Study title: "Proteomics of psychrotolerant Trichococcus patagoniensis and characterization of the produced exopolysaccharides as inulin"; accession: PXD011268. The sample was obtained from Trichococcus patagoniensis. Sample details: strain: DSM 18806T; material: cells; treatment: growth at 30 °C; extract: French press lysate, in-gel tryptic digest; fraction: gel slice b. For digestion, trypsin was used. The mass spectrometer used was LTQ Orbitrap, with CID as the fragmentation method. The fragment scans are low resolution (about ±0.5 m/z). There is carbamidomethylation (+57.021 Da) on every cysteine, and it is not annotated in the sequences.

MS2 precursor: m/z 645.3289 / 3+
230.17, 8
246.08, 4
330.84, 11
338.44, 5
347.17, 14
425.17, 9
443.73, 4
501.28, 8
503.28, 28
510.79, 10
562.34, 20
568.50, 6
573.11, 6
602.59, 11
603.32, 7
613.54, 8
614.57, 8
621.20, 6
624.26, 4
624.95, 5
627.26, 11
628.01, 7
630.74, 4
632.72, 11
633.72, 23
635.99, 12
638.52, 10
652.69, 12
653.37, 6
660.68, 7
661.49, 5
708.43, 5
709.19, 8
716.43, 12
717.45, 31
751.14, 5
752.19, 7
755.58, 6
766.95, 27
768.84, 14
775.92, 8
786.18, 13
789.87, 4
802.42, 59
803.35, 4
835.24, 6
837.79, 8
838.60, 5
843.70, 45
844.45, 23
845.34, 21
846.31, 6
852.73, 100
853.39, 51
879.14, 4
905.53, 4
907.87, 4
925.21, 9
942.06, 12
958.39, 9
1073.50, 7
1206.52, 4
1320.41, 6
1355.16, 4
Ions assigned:
y3 +SYR: 425.17
y4 +H: 562.34
y7 +ETI: 905.53
y8++ +D: 510.79
y9++ +D: 568.50
y10 +A: 1206.52
y11 +N: 1320.41
y11++: 660.68
y12++ +L: 717.45
y13++ +V: 766.95
y14++ +A: 802.42
y15++ +T: 852.73
b2 +TK: 230.17
b5 +TAV: 501.28
b14++: 755.58
y12-H2O++: 708.43
b15-H2O++: 789.87
First choice: TKTAVLNADDETIHSYR (prob. 99%)
PTMs: none; Intensity explained: 38%; Cleavages seen: 11 of 16; Protein match: UDP-N-acetylmuramyl-tripeptide synthetase (murE, A0A2T5IMI4); Residues: 238-254; Neutral mass: 1932.965 Da; Residues whose order the peaks leave open: T1-K2, E11-I13, S15-R17